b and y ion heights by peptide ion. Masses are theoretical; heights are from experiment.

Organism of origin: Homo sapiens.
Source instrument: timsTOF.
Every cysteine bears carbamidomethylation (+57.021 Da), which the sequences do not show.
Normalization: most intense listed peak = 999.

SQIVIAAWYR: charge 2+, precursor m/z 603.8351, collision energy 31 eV
	{216.0979, 480} "b2"
	{329.1819, 742} "b3"
	{338.1823, 311} "y2"
	{428.2504, 643} "b4"
	{541.3344, 381} "b5"
	{595.2987, 594} "y4"
	{666.3358, 959} "y5"
	{779.4199, 999} "y6"
	{878.4883, 944} "y7"
	{991.5724, 905} "y8"

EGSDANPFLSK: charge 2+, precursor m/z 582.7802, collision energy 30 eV
	{347.2289, 833} "y3"
	{591.3501, 999} "y5"
	{705.3930, 450} "y6"
	{776.4301, 480} "y7"
	{891.4570, 637} "y8"
	{978.4891, 500} "y9"
	{1035.5105, 235} "y10"

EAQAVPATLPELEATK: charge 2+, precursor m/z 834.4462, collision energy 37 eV
	{319.1976, 344} "y3"
	{329.1456, 344} "b3"
	{400.1827, 433} "b4"
	{499.2511, 591} "b5"
	{561.3243, 247} "y5"
	{787.4196, 514} "y7"
	{881.4727, 263} "b9"
	{900.5037, 214} "y8"
	{1001.5513, 214} "y9"
	{1169.6412, 999} "y11"
	{1268.7096, 178} "y12"
	{1339.7467, 315} "y13"

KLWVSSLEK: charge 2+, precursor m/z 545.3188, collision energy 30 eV
	{276.1554, 103} "y2"
	{389.2395, 47} "y3"
	{428.2656, 149} "b3"
	{476.2715, 71} "y4"
	{527.3340, 33} "b4"
	{563.3035, 203} "y5"
	{614.3661, 102} "b5"
	{662.3719, 409} "y6"
	{701.3981, 25} "b6"
	{814.4822, 18} "b7"
	{848.4512, 999} "y7"
	{943.5247, 68} "b8"
	{961.5353, 188} "y8"

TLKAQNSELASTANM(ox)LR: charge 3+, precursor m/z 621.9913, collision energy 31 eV
	{288.2030, 991} "y2"
	{372.2060, 659} "b7^2+"
	{436.7273, 318} "b8^2+"
	{542.3297, 462} "b5"
	{549.2814, 348} "y4"
	{620.3185, 605} "y5"
	{622.8277, 999} "b12^2+"
	{721.3661, 757} "y6"
	{808.3982, 923} "y7"
	{825.4174, 605} "y15^2+"
	{872.4472, 787} "b8"
	{879.4353, 689} "y8"
	{985.5313, 182} "b9"
	{1056.5684, 477} "b10"

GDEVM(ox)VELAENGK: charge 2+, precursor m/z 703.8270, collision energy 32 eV
	{302.0983, 947} "b3"
	{401.1667, 999} "b4"
	{548.2021, 903} "b5"
	{631.3409, 695} "y6"
	{647.2705, 313} "b6"
	{760.3835, 686} "y7"
	{776.3131, 261} "b7"
	{859.4520, 842} "y8"
	{889.3972, 191} "b8"
	{1006.4874, 365} "y9"
	{1105.5558, 365} "y10"